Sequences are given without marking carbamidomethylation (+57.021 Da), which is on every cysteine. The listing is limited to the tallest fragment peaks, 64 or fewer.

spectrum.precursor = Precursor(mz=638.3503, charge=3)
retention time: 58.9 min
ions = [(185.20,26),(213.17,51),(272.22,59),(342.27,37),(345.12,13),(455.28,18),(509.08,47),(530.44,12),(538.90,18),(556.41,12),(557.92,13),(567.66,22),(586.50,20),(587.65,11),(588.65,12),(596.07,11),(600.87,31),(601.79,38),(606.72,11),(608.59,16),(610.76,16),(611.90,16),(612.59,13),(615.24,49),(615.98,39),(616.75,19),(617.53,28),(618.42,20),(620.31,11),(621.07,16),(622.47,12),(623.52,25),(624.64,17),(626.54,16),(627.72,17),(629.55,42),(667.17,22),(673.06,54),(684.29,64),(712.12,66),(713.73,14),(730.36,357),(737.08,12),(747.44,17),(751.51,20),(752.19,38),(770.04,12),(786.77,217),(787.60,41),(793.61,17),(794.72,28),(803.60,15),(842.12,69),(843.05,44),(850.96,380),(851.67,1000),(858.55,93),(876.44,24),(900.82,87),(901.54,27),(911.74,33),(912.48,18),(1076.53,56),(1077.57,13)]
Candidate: IVELNDGGVGRDASELLR
Estimated confidence: confident, 99%
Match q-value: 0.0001 | Precursor neutral mass: 1912.029 Da
Matched peaks: 617.53 y5; 509.08 y9²⁺; 615.24 y12²⁺; 673.06 y13²⁺; 730.36 y14²⁺; 786.77 y15²⁺; 850.96 y16²⁺; 900.82 y17²⁺; 600.87 y17³⁺; 213.17 b2; 342.27 b3; 684.29 b6; 842.12 y16-H2O²⁺; 185.20 a2

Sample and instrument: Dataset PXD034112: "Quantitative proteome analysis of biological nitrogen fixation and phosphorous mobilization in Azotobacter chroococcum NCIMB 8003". Recorded for this sample: organism: Azotobacter chroococcum; strain: NCIMB 8003; material: cells. The digesting enzyme was trypsin. Fragmentation: CID; instrument: Orbitrap Fusion. MS2 resolution: low (0.5 m/z tolerance).